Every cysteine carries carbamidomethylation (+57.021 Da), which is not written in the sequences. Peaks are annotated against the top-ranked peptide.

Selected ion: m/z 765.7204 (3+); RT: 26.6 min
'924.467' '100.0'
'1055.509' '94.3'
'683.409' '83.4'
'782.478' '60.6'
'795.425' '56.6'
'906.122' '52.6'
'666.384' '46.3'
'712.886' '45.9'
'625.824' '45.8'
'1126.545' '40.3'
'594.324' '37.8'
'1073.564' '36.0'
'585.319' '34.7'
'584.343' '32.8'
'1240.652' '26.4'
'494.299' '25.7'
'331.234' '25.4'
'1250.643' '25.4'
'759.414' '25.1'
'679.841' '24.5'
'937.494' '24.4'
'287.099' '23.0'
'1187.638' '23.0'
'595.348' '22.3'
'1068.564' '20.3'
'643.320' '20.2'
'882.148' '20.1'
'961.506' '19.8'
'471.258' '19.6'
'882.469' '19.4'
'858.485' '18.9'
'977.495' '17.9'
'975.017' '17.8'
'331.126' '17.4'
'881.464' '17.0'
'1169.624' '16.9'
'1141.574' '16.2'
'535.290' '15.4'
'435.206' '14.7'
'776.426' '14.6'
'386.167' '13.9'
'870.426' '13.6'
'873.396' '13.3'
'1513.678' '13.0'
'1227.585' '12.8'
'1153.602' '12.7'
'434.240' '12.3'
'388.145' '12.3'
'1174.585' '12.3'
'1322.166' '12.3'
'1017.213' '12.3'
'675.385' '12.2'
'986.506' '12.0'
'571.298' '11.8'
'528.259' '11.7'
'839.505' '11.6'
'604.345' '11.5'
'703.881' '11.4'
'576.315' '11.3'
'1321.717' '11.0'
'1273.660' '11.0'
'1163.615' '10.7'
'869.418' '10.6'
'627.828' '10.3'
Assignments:
m/z 331.234: y3
m/z 494.299: y4
m/z 595.348: y5
m/z 666.384: y6
m/z 795.425: y7
m/z 924.467: y8
m/z 1055.509: y9
m/z 528.259: y9²⁺
m/z 1126.545: y10
m/z 1227.585: y11
m/z 1513.678: y15
m/z 471.258: b4
m/z 584.343: b5
m/z 683.409: b6
m/z 782.478: b7
m/z 839.505: b8
m/z 1068.564: b11
m/z 1169.624: b12
m/z 585.319: b12²⁺
m/z 1240.652: b13
m/z 576.315: b12-H2O²⁺
m/z 287.099: internal-GGGD
m/z 331.126: internal-GGDT
Rank 1: KQDVLVVGGGDTAMEEATYLAK (99%)
Molecular formula: C99H163N25O35S
Theoretical neutral mass: 2294.1464 Da
Bonds covered: 14 of 21
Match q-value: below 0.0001
Likely interfering peptide: VAAPPPAATPAAPAPAAEKPVEKPGHQVTSPFVGTFYR/5 at m/z 765.81, with b7 604.345, y5 643.320, b8 675.385, b9 776.426, y8 986.506, y10 1174.585, y11 1273.660

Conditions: The sample comes from Myxococcus xanthus. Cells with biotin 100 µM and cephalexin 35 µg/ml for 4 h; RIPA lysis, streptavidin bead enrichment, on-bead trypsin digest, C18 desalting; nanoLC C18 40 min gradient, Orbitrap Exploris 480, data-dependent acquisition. Sample details: material: cells; treatment: biotin 100 µM and cephalexin 35 µg/ml; time: 4 h; medium: 1% CTT liquid medium; extract: streptavidin enrichment of biotinylated proteins, on-bead tryptic digest. Digestion: trypsin. Setup: Orbitrap Exploris 480, HCD.